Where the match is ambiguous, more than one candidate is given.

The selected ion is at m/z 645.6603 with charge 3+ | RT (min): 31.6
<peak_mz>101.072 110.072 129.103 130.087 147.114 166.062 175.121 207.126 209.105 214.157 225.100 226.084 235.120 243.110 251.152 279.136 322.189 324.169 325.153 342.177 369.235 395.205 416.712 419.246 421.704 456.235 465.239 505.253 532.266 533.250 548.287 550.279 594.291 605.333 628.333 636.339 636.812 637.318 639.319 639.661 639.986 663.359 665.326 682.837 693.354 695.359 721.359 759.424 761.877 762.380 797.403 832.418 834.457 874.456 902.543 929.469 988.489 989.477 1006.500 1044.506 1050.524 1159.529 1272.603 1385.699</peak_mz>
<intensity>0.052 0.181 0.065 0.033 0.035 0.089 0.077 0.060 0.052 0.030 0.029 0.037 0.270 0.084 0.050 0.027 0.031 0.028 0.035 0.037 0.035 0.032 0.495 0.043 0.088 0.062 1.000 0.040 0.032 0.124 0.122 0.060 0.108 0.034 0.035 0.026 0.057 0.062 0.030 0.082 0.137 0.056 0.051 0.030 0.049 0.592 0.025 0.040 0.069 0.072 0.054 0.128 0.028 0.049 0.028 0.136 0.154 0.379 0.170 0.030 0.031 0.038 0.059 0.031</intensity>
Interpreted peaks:
175.121  y1
419.246  y3
548.287  y4
695.359  y5
832.418  y6
416.712  y6²⁺
929.469  y7
465.239  y7²⁺
1044.506  y8
1159.529  y9
1272.603  y10
636.812  y10²⁺
1385.699  y11
693.354  y11²⁺
761.877  y12²⁺
797.403  y13²⁺
243.110  b2
342.177  b3
550.279  b5
663.359  b6
1006.500  b9
456.235  y7-H2O²⁺
225.100  b2-H2O
226.084  b2-NH3
324.169  b3-H2O
325.153  b3-NH3
395.205  b4-H2O
532.266  b5-H2O
533.250  b5-NH3
759.424  b7-NH3
874.456  b8-NH3
988.489  b9-H2O
989.477  b9-NH3
101.072  a1
639.661  prec-H2O³⁺
639.986  prec-NH3³⁺
207.126  internal PH-CO
209.105  internal AH
235.120  internal PH
251.152  internal HL
322.189  internal AHL
110.072  immonium H
637.318  y10²⁺ iso1
762.380  y12²⁺ iso1
Candidate sequences: {"QNVAHLLDDPHFELMR": "high, 99%"}
Mods: none
Elemental formula: C85H131N25O25S
Precursor error: +6.3 ppm
Matched intensity: 86%
Protein match: UDP-glucuronate decarboxylase (C3Y92_03565, A0A4P6HMN3)
Residues the ladder does not order: Q1-N2, L14-M15

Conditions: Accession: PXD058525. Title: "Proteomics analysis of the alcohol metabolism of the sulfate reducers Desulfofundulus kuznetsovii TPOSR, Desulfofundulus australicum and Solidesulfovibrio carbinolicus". Sample conditions: material: cells; genotype: wild type; treatment: electron donor: methanol; dose: 20 mM; medium: sulfate basal medium with cobalt and vitamin B12; time: mid-exponential phase. Proteins were proteolysed with trypsin. Instrument: Orbitrap Exploris 480, HCD.